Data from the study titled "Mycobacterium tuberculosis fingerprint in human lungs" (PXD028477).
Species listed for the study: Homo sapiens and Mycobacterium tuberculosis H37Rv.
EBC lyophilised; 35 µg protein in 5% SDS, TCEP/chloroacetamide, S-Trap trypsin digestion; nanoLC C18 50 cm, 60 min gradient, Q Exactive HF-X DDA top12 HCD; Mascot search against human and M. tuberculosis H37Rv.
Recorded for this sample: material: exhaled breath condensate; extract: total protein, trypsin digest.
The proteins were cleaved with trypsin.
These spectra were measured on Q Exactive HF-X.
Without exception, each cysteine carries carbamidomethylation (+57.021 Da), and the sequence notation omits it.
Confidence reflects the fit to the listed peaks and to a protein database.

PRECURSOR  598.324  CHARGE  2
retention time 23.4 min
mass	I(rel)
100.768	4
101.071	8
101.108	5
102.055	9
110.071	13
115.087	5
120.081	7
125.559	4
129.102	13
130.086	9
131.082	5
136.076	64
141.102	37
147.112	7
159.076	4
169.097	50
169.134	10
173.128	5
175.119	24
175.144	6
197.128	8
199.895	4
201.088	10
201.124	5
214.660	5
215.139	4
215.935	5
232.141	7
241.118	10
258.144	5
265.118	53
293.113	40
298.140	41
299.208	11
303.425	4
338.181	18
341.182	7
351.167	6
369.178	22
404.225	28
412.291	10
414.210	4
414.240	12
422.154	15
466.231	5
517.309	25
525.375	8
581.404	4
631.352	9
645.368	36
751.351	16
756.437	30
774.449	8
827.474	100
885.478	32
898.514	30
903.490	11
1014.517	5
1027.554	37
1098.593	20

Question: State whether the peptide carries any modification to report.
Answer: No, nothing to report.

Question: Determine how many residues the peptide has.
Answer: Residues: 11.

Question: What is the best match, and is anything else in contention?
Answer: PAEAPVSLQQR
Conf.: 99%

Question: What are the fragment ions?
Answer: y7 827.47, b2 169.10, b3 298.14, a2 141.10, y9 1027.55, y8 898.51, y1 175.12, b4 369.18, y10 1098.59, y7++ 414.24, imm. E 102.06, y5 631.35, imm. Q 101.07, a4 341.18, b4-H2O 351.17, b5 466.23, y3-NH3 414.21

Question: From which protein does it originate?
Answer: Histone-like protein Rv3852 (hns, I6YHB0, Mycobacterium tuberculosis), residues 59 to 69.

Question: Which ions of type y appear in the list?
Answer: y1, y5, y7, y8, y9 and y10.

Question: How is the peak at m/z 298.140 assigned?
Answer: Ion: b3. m/z: 298.140. Corresponds to the first 3 residues (PAE), charge 1+.

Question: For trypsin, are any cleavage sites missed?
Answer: Zero missed sites.